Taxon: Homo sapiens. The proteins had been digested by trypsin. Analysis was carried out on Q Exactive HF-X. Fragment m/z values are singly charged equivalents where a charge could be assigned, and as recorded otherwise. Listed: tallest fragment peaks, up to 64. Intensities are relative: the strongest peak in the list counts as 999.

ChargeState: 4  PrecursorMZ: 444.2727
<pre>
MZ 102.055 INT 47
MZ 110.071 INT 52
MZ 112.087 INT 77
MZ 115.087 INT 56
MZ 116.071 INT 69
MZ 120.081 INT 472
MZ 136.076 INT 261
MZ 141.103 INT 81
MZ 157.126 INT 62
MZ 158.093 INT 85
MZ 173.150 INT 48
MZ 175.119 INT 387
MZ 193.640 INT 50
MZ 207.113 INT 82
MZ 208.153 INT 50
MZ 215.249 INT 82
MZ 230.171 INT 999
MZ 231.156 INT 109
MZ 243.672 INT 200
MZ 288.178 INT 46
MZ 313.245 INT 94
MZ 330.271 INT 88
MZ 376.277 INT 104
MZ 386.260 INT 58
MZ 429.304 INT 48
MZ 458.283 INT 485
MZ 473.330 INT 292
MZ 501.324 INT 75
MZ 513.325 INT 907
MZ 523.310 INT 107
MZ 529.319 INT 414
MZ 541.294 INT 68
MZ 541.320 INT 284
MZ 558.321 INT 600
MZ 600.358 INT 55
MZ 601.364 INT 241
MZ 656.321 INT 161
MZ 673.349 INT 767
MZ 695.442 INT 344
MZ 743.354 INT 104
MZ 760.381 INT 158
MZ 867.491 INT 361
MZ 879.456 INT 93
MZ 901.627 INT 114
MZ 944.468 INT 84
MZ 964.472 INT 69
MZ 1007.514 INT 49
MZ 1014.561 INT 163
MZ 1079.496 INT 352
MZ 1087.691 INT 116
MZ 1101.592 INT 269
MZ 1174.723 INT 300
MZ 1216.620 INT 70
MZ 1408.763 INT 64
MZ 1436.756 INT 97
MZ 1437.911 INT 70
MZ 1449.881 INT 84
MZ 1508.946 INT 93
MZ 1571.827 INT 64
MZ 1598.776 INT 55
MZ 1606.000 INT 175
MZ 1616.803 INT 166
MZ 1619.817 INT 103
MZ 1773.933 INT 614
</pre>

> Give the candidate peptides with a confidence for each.
[TMT6plex]-K[Succinyl]AASGEAK[TMT6plex]PK[TMT6plex]
Certainty: probable

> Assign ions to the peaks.
- Imm-E, 102.06
- whole tag, 230.17
- y(1)+, 376.28
- b(1)+, 458.28
- y(2)+, 473.33
- a(2)+, 501.32
- b(2)+, 529.32
- b(3)+, 600.36
- y(4)+, 901.63
- y(6)+, 1087.69
- y(7)+, 1174.72

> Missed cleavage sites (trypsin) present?
Missed cleavages: none.

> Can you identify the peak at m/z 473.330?
The peak at m/z 473.330 is y(2)+: the last 2 residues (PK), charge 1+.

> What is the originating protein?
Histone H1.4 (H1-4, P10412), residues 110 to 119 (shared; other genes: 2).